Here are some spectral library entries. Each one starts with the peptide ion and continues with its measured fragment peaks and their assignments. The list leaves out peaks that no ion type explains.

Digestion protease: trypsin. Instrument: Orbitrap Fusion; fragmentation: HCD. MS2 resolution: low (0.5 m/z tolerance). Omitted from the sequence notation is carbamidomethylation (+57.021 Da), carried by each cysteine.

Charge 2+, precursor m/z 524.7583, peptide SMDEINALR
175.04 87 y1
191.08 557 a2
201.10 37 b2-H2O
219.02 155 b2
288.29 84 y2
334.12 129 b3
359.30 64 y3
463.17 72 b4
473.31 292 y4
474.28 67 y4 M+1
586.38 265 y5
587.35 69 y5 M+1
697.38 37 y6-H2O
715.40 290 y6
716.43 89 y6 M+1
812.49 47 y7-H2O
830.53 999 y7
831.49 447 y7 M+1
944.51 92 y8-NH3
945.62 46 y8-NH3 M+1
Match confidence: almost certain, 99%

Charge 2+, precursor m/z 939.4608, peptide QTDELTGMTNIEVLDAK
129.11 162 y1-H2O
147.13 175 y1
212.10 121 b2-H2O
213.11 124 b2-NH3
218.13 381 y2
230.16 249 b2
327.26 156 b3-H2O
328.13 297 b3-NH3
333.15 352 y3
345.17 158 b3
429.14 138 y4-NH3
446.26 502 y4
447.25 145 y4 M+1
456.25 258 b4-H2O
457.19 608 b4-NH3
458.19 163 b4-NH3 M+1
474.25 400 b4
545.34 262 y5
569.29 231 b5-H2O
587.21 131 b5
671.36 228 b6-NH3
672.30 113 b6-NH3 M+1
674.40 305 y6
675.30 148 y6 M+1
728.34 116 b7-NH3
745.41 115 b7
787.54 193 y7
858.34 114 b8-H2O
859.31 118 b8-NH3
901.48 251 y8
902.49 146 y8 M+1
930.82 983 prec-H2O^2+
1002.49 514 y9
1003.50 333 y9 M+1
1133.55 170 y10
1187.48 144 b11-NH3
1190.58 959 y11
1191.58 893 y11 M+1
1291.70 999 y12
1292.72 969 y12 M+1
1404.74 232 y13
1405.82 254 y13 M+1
Match confidence: almost certain, 99%